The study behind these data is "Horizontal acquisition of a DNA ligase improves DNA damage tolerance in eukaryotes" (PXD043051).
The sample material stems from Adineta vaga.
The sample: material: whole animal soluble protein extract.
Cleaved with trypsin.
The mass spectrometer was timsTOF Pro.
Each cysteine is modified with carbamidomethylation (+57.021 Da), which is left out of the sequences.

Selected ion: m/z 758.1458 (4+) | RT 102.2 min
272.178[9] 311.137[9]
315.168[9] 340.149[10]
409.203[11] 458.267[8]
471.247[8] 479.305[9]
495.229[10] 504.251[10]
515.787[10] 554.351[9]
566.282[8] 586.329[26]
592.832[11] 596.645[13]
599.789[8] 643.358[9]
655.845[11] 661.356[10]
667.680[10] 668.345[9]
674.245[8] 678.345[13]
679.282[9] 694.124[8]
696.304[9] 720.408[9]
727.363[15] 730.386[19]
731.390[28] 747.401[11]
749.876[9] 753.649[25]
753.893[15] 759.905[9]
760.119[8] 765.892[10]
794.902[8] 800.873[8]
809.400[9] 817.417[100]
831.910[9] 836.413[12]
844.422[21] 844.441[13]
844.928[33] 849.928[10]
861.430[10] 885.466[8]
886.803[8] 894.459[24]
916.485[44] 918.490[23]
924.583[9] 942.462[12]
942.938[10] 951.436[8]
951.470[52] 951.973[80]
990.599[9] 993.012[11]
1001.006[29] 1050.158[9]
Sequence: EIEKQEFALHEVYAVDVLVSSGEGKPR [0.90]
Calculated mass: 3028.5506 Da | Precursor error: +1.2 ppm | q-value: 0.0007 | Order not shown by the fragments: E1-E3, K4-V12, Y13-A14, V15-D16, E23-R27
Identified fragments:
272.178[9] [unassigned] 311.137[9] [unassigned]
315.168[9] [internal-EGK] 340.149[10] [unassigned]
409.203[11] [unassigned] 458.267[8] [unassigned]
471.247[8] [unassigned] 479.305[9] [unassigned]
495.229[10] [unassigned] 504.251[10] [unassigned]
515.787[10] [unassigned] 554.351[9] [unassigned]
566.282[8] [unassigned] 586.329[26] [y5]
592.832[11] [unassigned] 596.645[13] [unassigned]
599.789[8] [unassigned] 643.358[9] [y6]
655.845[11] [unassigned] 661.356[10] [unassigned]
667.680[10] [unassigned] 668.345[9] [unassigned]
674.245[8] [unassigned] 678.345[13] [unassigned]
679.282[9] [unassigned] 694.124[8] [unassigned]
696.304[9] [unassigned] 720.408[9] [unassigned]
727.363[15] [b12++] 730.386[19] [y7]
731.390[28] [unassigned] 747.401[11] [unassigned]
749.876[9] [unassigned] 753.649[25] [parent-H2O++++]
753.893[15] [parent-NH3++++] 759.905[9] [unassigned]
760.119[8] [unassigned] 765.892[10] [unassigned]
794.902[8] [unassigned] 800.873[8] [unassigned]
809.400[9] [unassigned] 817.417[100] [y8]
831.910[9] [unassigned] 836.413[12] [unassigned]
844.422[21] [b14++] 844.441[13] [unassigned]
844.928[33] [b14++ iso1] 849.928[10] [unassigned]
861.430[10] [unassigned] 885.466[8] [unassigned]
886.803[8] [y24+++] 894.459[24] [y17-NH3++]
916.485[44] [y9] 918.490[23] [unassigned]
924.583[9] [unassigned] 942.462[12] [b16-H2O++]
942.938[10] [unassigned] 951.436[8] [unassigned]
951.470[52] [b16++] 951.973[80] [b16++ iso1]
990.599[9] [unassigned] 993.012[11] [unassigned]
1001.006[29] [b17++] 1050.158[9] [unassigned]